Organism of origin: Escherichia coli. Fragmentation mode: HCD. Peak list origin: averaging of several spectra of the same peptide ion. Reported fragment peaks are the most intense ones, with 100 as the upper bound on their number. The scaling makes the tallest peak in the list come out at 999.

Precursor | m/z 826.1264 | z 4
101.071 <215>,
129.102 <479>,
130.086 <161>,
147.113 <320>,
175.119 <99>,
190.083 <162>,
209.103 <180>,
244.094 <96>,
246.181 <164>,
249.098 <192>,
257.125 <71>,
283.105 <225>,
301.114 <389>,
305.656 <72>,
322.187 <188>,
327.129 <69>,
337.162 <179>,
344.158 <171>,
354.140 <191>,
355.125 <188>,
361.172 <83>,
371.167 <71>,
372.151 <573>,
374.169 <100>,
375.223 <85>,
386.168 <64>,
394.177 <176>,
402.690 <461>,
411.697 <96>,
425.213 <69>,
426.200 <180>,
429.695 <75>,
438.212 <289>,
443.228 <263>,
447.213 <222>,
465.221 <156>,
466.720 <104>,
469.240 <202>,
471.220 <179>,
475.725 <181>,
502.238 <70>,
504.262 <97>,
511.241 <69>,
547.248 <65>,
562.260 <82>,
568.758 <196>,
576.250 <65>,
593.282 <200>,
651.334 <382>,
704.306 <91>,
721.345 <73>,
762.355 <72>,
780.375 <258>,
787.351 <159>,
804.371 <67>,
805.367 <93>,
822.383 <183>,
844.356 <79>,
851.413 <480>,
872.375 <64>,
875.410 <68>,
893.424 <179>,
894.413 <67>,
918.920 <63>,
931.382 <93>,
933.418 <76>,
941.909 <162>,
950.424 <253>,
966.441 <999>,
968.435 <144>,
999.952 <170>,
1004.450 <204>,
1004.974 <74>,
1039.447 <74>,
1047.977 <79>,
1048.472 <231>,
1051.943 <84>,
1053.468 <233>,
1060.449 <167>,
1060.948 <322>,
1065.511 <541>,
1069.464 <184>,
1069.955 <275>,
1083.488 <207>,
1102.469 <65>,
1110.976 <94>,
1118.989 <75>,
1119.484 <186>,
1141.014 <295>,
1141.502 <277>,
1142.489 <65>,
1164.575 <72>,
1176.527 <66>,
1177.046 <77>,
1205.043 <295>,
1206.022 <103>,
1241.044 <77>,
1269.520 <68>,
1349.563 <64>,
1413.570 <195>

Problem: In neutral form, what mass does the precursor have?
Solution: It comes to 3300.476 Da, via (m/z − 1.00728) × 4.

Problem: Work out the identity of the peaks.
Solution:
147.11: y1
246.18: y2
375.22: y3
504.26: y4
651.33: y5
780.38: y6
851.41: y7
966.44: y8
1065.51: y9
1164.58: y10
1004.45: y18^2
1047.98: y19^2
1083.49: y20^2
1141.01: y21^2
1176.53: y22^2
1205.04: y23^2
337.16: b3
465.22: b4
593.28: b5
721.35: b6
361.17: b6^2
822.38: b7
411.70: b7^2
893.42: b8
447.21: b8^2
475.73: b9^2
511.24: b10^2
568.76: b11^2
1069.46: b21^2
1118.99: b22^2
933.42: b27^3
129.10: y1-H2O
130.09: y1-NH3
762.36: y6-H2O
1048.47: y9-NH3
249.10: b2-NH3
576.25: b5-NH3
704.31: b6-NH3
804.37: b7-H2O
805.37: b7-NH3
402.69: b7-H2O^2
875.41: b8-H2O
438.21: b8-H2O^2
466.72: b9-H2O^2
502.24: b10-H2O^2
1119.48: b11-NH3
1060.45: b21-H2O^2
1060.95: b21-NH3^2
101.07: a1
209.10: internal HA
244.09: internal GAD
257.13: internal QQ
344.16: internal ASAN
371.17: internal ANNA
894.41: b8 isotope
1069.96: b21^2 isotope
1141.50: y21^2 isotope
1177.05: y22^2 isotope

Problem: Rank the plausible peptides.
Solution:
* QHAQQQTAGADASANNAKDDDVVDAEFEEVK, probability 99%